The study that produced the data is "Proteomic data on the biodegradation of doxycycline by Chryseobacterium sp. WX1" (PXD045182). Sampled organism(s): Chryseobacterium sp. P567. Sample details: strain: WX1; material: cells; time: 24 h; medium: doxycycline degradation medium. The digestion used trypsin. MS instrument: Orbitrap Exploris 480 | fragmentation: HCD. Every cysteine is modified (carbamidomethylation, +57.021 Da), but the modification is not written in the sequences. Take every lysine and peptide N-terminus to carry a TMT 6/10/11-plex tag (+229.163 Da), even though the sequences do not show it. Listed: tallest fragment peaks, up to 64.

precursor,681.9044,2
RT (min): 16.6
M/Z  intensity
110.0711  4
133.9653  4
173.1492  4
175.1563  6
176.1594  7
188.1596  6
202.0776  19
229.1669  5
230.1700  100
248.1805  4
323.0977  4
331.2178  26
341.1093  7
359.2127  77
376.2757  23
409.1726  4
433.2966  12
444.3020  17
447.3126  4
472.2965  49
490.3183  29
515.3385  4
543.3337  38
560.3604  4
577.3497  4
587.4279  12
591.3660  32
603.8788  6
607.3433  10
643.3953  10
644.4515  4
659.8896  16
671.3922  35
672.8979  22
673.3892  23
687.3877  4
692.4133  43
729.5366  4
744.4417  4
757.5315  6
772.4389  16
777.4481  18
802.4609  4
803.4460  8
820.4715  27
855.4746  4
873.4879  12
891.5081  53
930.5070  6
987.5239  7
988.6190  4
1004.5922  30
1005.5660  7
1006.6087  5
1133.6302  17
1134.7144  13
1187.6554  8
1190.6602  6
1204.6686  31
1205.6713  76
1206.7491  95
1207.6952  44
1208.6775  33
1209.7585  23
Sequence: EIAQTTGGK
Reliability: almost certain, 99%
Molecular formula: C53[13C]8H105N13[15N]2O19; Calculated mass: 1361.7920 Da; Share of listed intensity explained: 57%; Observed mass: 1361.794 Da; Order not fixed by the main ion series: none
Fragment annotation:
  230.1700 whole tag
  331.2178 a1+
  359.2127 b1+
  376.2757 y1+
  433.2966 y2+
  444.3020 a2+
  472.2965 b2+
  490.3183 y3+
  515.3385 a3+
  543.3337 b3+
  591.3660 y4+
  643.3953 a4+
  671.3922 b4+
  672.8979 precursor-H2O++
  673.3892 precursor-NH3++
  692.4133 y5+
  744.4417 a5+
  772.4389 b5+
  802.4609 y6-H2O+
  803.4460 y6-NH3+
  820.4715 y6+
  855.4746 b6-H2O+
  873.4879 b6+
  891.5081 y7+
  930.5070 b7+
  987.5239 b8+
  1004.5922 y8+